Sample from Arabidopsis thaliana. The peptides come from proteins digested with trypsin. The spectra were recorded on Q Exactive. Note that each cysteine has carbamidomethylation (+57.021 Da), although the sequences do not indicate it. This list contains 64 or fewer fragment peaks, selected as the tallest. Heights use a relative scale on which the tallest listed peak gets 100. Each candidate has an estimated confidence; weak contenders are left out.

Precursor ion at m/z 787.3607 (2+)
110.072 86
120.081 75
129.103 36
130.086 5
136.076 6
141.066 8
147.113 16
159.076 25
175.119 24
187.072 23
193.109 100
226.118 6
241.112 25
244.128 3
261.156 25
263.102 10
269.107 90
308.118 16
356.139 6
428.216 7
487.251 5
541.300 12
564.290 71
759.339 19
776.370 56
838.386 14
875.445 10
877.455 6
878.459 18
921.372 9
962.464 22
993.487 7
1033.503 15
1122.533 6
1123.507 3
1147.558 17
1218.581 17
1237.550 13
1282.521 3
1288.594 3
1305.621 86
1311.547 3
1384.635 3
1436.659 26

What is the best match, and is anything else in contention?
HMSANASVPDNFQR (very strong, 99%)

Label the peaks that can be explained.
110.07,immonium H
120.08,immonium F
141.07,SA-H2O internal
159.08,SA internal
175.12,y1+
241.11,a2+
269.11,b2+
356.14,b3+
564.29,y4+
759.34,y6-NH3+
776.37,y6+
875.45,y7+
962.46,y8+
1033.50,y9+
1147.56,y10+
1218.58,y11+
1288.59,y12-NH3+
1305.62,y12+
1436.66,y13+